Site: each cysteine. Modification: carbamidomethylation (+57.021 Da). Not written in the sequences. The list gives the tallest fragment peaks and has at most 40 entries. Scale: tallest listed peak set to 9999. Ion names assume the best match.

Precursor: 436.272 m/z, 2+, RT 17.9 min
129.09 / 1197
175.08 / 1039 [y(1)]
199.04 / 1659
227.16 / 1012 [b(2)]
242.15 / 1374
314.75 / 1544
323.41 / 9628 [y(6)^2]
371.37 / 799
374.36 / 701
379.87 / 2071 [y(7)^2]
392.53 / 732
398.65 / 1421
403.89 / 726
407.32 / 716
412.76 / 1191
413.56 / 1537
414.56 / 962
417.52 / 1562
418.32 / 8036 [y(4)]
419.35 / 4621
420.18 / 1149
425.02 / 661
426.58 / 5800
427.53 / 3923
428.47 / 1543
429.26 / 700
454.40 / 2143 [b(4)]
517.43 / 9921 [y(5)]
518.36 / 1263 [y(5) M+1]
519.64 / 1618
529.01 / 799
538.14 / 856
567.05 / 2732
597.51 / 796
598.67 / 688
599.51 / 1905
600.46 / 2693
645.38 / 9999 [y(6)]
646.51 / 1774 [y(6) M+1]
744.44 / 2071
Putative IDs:
- IIKVGGER	confident
Molecular formula: C38H70N12O11
Cleavages seen: 5 of 7
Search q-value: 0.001
Protein: Actin-related protein 2 (Actr2, P61161)
Protein's organism: Mus musculus
Measured neutral mass: 870.529 Da
Order not fixed by the main ion series: G5-E7

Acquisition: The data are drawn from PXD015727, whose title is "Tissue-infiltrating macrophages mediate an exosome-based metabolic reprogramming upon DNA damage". The analysed material came from Mus musculus. The sample: run type: fraction series; material: bone marrow-derived macrophage conditioned medium; medium: serum-free medium; time: 24 hours culture; extract: SDS-PAGE gel slices, in-gel trypsin digest. The peptides come from proteins digested with trypsin. Acquisition instrument: LTQ Orbitrap. Fragment tolerance: 0.5 m/z.